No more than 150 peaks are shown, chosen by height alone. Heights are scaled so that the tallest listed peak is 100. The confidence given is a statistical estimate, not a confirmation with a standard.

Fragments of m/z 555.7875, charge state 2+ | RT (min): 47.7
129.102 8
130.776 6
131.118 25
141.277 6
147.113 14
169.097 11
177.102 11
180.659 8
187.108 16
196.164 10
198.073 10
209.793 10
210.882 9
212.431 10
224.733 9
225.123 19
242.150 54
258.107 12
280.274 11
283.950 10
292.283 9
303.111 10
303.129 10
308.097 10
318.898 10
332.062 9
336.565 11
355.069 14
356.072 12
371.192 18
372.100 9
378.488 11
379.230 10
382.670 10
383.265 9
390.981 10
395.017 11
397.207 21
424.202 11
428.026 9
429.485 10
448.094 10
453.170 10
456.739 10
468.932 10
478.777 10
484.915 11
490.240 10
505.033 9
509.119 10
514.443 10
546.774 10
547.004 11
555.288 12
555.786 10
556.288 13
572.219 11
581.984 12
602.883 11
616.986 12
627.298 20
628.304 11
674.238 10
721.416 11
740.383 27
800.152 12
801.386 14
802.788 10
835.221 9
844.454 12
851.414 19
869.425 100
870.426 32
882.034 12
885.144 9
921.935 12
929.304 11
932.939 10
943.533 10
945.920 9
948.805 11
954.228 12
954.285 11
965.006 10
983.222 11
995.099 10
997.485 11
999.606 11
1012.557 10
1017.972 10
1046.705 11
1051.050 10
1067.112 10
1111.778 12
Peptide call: LQELTESYK
ID confidence: 0.99
Formula: C49H79N11O18
Monoisotopic mass: 1109.5605 Da
Error: -0.0 ppm
Backbone bonds with an ion: 6 of 8
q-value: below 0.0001
Precursor neutral mass: 1109.560 Da
Explained peaks: [(147.113, "y1"), (397.207, "y3"), (627.298, "y5"), (740.383, "y6"), (869.425, "y7"), (997.485, "y8"), (242.150, "b2"), (371.192, "b3"), (129.102, "y1-H2O"), (851.414, "y7-H2O"), (490.240, "y8-H2O++"), (225.123, "b2-NH3"), (555.786, "precursor++"), (556.288, "precursor++ isotope"), (628.304, "y5 isotope"), (870.426, "y7 isotope")]

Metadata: Taxon: Chlamydomonas reinhardtii. The digestion used trypsin. Spectra were acquired on Orbitrap Fusion.